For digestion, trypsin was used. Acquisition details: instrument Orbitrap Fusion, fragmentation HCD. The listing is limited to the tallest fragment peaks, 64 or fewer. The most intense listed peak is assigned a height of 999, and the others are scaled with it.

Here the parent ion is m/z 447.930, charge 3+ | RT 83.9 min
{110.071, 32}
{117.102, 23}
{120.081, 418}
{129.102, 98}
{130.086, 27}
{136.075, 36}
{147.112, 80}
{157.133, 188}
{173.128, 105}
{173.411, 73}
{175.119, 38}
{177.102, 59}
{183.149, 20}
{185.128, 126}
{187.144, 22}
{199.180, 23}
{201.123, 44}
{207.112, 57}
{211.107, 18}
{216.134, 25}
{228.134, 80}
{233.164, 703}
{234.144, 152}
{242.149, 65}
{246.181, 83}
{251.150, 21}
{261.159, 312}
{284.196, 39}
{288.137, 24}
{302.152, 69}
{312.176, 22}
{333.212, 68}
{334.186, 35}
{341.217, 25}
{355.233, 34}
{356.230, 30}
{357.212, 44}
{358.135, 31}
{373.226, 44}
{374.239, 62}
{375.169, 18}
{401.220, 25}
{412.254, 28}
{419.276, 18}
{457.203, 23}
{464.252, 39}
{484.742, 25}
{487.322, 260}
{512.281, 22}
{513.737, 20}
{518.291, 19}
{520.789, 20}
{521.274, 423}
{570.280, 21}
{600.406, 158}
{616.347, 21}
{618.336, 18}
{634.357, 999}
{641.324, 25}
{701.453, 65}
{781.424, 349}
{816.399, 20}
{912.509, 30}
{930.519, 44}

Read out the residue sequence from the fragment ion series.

Neutral mass 1340.768 Da (precursor m/z 447.930, 3+).

y ladder (C-terminus first), start = water + proton (19.018):
y1 147.112: +128.094 = K
y2 246.181: +99.069 = V
y3 374.239: +128.058 = Q
y4 487.322: +113.083 = L/I
y5 600.406: +113.084 = L/I
y6 701.453: +101.047 = T
y8 930.519: +229.066 = possibly D + N
What is left from the last y ion to MH+: 411.26 = residues not identified by this step

From a start of one proton (1.007), the b ions read from the N-terminal end:
b2 185.128: +184.121 = possibly A + L/I
b3 284.196: +99.068 = V
b4 412.254: +128.058 = Q
b6 641.324: +229.070 = possibly D + N

What the steps support is <184.121>VQ<229.070>TLLQVK; they leave the rest open. L = Leu or Ile.

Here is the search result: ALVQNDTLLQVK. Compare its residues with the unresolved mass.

Gap 184.121 -> AL (184.121)
Gap 229.070 -> ND (229.070)
The whole peptide comes to 1340.766 Da, against 1340.768 measured.

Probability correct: 99%
Ion assignments:
mz,ion
147.11,y1
246.18,y2
374.24,y3
487.32,y4
600.41,y5
701.45,y6
930.52,y8
185.13,b2
284.20,b3
412.25,b4
641.32,b6
129.10,y1-H2O
130.09,y1-NH3
356.23,y3-H2O
357.21,y3-NH3
912.51,y8-H2O
520.79,y9-H2O(2+)
157.13,a2
341.22,int LVQ
355.23,int LLQ
358.14,int QND
457.20,int VQND